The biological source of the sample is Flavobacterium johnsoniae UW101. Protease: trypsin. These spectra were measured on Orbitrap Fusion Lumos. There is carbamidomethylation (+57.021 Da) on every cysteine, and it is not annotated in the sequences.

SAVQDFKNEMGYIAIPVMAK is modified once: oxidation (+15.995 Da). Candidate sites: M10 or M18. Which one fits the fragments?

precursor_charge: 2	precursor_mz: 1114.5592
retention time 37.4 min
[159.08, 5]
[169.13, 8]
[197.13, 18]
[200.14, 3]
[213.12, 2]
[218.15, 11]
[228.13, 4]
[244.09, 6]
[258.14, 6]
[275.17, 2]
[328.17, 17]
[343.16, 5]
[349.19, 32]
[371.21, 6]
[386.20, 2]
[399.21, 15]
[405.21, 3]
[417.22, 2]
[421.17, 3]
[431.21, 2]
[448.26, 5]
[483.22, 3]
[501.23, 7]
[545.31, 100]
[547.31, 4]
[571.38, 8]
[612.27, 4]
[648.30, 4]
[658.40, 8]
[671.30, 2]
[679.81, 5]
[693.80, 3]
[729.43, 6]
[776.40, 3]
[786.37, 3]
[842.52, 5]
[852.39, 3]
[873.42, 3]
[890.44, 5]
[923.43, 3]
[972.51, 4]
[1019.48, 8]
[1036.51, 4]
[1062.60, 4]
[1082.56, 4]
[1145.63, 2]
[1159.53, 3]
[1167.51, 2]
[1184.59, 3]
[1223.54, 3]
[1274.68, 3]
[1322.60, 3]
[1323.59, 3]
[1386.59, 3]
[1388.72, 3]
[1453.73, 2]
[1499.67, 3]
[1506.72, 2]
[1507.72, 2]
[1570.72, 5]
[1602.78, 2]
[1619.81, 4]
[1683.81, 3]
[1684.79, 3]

The residue carrying it is M10: SAVQDFKNEM[Oxidation]GYIAIPVMAK. Placement on M10 fits y3 at 349.19, y5 at 545.31 and y6 at 658.40; placement on M18 does not.

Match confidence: 0.99
What each peak is: 218.15 [y2], 349.19 [y3], 448.26 [y4], 545.31 [y5], 658.40 [y6], 729.43 [y7], 842.52 [y8], 1062.60 [y10], 159.08 [b2], 258.14 [b3], 386.20 [b4], 501.23 [b5], 648.30 [b6], 776.40 [b7], 890.44 [b8], 1019.48 [b9], 1223.54 [b11], 612.27 [b11++], 1386.59 [b12], 693.80 [b12++], 1499.67 [b13], 1570.72 [b14], 1683.81 [b15], 200.14 [y2-H2O], 1145.63 [y11-CH4SO], 1274.68 [y12-CH4SO], 1388.72 [y13-CH4SO], 483.22 [b5-H2O], 873.42 [b8-NH3], 1159.53 [b11-CH4SO], 1322.60 [b12-CH4SO], 1506.72 [b14-CH4SO], 1619.81 [b15-CH4SO], 1082.56 [precursor-CH4SO++], 169.13 [int PV-CO], 197.13 [int PV], 228.13 [int VQ], 244.09 [int QD], 328.17 [int PVM], 343.16 [int VQD], 399.21 [int PVMA], 405.21 [int GYIA], 1507.72 [b14-CH4SO 13C]